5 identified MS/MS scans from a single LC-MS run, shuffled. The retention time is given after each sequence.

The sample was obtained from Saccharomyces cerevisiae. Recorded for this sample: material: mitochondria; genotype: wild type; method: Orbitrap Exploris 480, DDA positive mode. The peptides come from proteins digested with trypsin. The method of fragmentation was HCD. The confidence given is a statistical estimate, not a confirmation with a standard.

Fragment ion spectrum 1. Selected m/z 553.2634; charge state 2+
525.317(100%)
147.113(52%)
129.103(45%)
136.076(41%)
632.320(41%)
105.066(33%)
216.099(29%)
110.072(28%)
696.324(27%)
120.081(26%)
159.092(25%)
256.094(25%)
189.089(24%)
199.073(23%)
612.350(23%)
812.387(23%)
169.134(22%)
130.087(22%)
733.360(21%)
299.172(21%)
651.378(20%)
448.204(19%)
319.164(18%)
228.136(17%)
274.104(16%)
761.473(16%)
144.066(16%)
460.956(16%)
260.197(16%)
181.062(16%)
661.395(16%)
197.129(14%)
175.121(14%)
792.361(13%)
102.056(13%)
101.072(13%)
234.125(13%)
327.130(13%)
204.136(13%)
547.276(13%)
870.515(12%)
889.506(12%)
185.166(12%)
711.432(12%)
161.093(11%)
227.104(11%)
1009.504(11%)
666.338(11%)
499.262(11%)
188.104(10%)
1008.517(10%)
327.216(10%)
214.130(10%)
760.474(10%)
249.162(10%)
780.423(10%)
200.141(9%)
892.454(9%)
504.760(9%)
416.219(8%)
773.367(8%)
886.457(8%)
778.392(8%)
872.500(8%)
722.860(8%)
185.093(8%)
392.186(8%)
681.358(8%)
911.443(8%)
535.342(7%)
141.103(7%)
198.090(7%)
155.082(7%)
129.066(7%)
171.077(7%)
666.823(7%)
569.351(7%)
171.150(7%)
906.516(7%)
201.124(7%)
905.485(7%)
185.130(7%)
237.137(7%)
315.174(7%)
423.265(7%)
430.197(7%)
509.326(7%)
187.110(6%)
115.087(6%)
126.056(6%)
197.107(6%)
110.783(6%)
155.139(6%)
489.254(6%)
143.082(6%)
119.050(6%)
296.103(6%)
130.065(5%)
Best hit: DTGVWVEN[Deamidated]GK
Estimated probability: 0.99
Lower-ranked matches: none in contention
Annotated peaks: 147.113 is y1; 204.136 is y2; 319.164 is y3; 448.204 is y4; 547.276 is y5; 733.360 is y6; 274.104 is b3; 129.103 is y1-H2O; 130.087 is y1-NH3; 187.110 is y2-NH3; 430.197 is y4-H2O; 199.073 is b2-H2O; 256.094 is b3-H2O; 189.089 is a2; 102.056 is imm(E); 159.092 is imm(W)
Elution time: 29.1 minutes

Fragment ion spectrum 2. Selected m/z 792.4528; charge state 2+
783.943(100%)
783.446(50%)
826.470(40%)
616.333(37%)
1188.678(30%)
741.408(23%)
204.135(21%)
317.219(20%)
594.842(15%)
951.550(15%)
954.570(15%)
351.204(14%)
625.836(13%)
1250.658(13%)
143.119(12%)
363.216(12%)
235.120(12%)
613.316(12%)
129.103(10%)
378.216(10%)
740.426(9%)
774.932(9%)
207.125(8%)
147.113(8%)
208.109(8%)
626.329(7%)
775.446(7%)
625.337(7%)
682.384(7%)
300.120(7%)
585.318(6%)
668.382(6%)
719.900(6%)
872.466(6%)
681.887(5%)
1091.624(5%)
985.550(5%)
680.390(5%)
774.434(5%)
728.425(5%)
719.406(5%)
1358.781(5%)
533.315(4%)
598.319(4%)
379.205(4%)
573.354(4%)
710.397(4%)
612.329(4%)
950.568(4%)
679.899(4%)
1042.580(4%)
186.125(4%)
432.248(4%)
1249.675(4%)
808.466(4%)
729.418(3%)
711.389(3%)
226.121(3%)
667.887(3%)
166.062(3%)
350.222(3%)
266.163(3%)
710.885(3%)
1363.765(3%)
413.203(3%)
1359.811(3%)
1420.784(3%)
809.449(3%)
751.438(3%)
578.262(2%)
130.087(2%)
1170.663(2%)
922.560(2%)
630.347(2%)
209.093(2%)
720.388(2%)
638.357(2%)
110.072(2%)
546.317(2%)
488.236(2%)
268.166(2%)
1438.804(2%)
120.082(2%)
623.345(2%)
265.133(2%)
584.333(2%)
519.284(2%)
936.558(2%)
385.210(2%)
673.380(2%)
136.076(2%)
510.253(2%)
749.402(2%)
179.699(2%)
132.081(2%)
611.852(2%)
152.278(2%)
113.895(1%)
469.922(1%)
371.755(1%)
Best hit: QPGLPHKPLPSDLGK
Estimated probability: 0.99
Lower-ranked matches: none in contention
Annotated peaks: 147.113 is y1; 204.135 is y2; 317.219 is y3; 432.248 is y4; 519.284 is y5; 616.333 is y6; 729.418 is y7; 826.470 is y8; 954.570 is y9; 1091.624 is y10; 546.317 is y10²⁺; 1188.678 is y11; 594.842 is y11²⁺; 1358.781 is y13; 679.899 is y13²⁺; 728.425 is y14²⁺; 226.121 is b2; 630.347 is b6; 533.315 is b10²⁺; 719.406 is b14²⁺; 129.103 is y1-H2O; 130.087 is y1-NH3; 186.125 is y2-H2O; 598.319 is y6-H2O; 808.466 is y8-H2O; 809.449 is y8-NH3; 936.558 is y9-H2O; 1170.663 is y11-H2O; 1438.804 is y14-NH3; 719.900 is y14-NH3²⁺; 208.109 is b2-H2O; 209.093 is b2-NH3; 265.133 is b3-H2O; 378.216 is b4-H2O; 612.329 is b6-H2O; 613.316 is b6-NH3; 740.426 is b7-H2O; 741.408 is b7-NH3; 950.568 is b9-H2O; 951.550 is b9-NH3; 1249.675 is b12-H2O; 1250.658 is b12-NH3; 625.337 is b12-H2O²⁺; 625.836 is b12-NH3²⁺; 681.887 is b13-H2O²⁺; 682.384 is b13-NH3²⁺; 1420.784 is b14-NH3; 710.397 is b14-H2O²⁺; 710.885 is b14-NH3²⁺; 783.446 is parent-H2O²⁺; 783.943 is parent-NH3²⁺; 207.125 is PH-CO internal; 235.120 is PH internal; 266.163 is HK internal; 268.166 is PGL internal; 300.120 is PSD internal; 363.216 is PHK internal; 413.203 is LPSD internal; 573.354 is PHKPL internal; 623.345 is PLPSDL internal; 110.072 is imm(H); 711.389 is b14-NH3²⁺ M+1
Elution time: 35.1 minutes

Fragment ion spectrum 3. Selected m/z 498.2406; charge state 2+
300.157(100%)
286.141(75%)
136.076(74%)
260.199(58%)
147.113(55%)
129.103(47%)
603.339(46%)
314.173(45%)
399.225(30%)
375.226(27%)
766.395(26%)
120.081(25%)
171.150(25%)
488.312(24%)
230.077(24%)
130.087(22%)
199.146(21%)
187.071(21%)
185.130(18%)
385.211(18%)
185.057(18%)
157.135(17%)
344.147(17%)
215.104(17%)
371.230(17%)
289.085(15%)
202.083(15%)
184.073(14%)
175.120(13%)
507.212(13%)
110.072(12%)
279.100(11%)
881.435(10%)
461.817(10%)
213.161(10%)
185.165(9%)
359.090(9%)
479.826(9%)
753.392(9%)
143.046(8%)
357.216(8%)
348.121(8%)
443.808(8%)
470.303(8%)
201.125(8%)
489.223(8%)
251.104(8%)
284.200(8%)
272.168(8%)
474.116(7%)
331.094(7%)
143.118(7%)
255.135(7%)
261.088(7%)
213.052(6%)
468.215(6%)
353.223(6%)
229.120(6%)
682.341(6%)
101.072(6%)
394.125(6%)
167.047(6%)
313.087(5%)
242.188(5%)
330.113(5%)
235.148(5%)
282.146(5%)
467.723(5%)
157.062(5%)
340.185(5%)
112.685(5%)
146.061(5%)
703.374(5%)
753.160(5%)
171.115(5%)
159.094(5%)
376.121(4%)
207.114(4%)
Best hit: NDYDLDLK
Estimated probability: 0.99
Lower-ranked matches: none in contention
Annotated peaks: 147.113 is y1; 260.199 is y2; 375.226 is y3; 488.312 is y4; 603.339 is y5; 766.395 is y6; 881.435 is y7; 230.077 is b2; 129.103 is y1-H2O; 130.087 is y1-NH3; 242.188 is y2-H2O; 357.216 is y3-H2O; 470.303 is y4-H2O; 213.052 is b2-NH3; 202.083 is a2; 344.147 is DLD internal; 394.125 is DYD internal; 507.212 is DYDL internal; 136.076 is imm(Y)
Elution time: 34.4 minutes

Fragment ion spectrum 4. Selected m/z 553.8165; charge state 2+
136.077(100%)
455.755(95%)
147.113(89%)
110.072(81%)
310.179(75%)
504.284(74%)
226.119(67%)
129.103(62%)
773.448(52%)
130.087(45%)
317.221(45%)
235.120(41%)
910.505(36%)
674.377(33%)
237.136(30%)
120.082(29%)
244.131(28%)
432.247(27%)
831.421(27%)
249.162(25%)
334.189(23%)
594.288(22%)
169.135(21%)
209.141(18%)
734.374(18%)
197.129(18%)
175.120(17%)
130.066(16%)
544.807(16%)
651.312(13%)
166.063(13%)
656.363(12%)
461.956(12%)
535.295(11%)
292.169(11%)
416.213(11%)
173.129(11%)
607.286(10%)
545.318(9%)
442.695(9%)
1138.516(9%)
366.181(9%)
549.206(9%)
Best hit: VPHVEIN[Deamidated]GIK
Estimated probability: 0.99
Lower-ranked matches: none in contention
Annotated peaks: 147.113 is y1; 317.221 is y3; 432.247 is y4; 674.377 is y6; 773.448 is y7; 910.505 is y8; 455.755 is y8²⁺; 504.284 is y9²⁺; 197.129 is b2; 334.189 is b3; 129.103 is y1-H2O; 130.087 is y1-NH3; 656.363 is y6-H2O; 169.135 is a2; 544.807 is parent-H2O²⁺; 209.141 is HV-CO internal; 235.120 is PH internal; 237.136 is HV internal; 366.181 is HVE internal; 110.072 is imm(H)
Elution time: 27.5 minutes

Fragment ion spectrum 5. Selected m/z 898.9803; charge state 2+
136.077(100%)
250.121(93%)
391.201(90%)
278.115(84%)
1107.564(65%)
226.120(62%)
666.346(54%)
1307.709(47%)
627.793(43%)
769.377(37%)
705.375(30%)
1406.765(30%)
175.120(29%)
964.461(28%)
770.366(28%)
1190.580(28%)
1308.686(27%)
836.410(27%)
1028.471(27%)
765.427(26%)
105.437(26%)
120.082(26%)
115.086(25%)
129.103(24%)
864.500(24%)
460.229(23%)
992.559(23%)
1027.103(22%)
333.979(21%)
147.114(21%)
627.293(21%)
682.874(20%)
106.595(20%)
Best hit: NYIVSLN[Deamidated]QVVGYLGEK
Estimated probability: 0.98
Lower-ranked matches: none in contention
Annotated peaks: 147.114 is y1; 666.346 is y6; 765.427 is y7; 864.500 is y8; 992.559 is y9; 1107.564 is y10; 1307.709 is y12; 1406.765 is y13; 278.115 is b2; 391.201 is b3; 129.103 is y1-H2O; 250.121 is a2; 136.077 is imm(Y)
Elution time: 65.0 minutes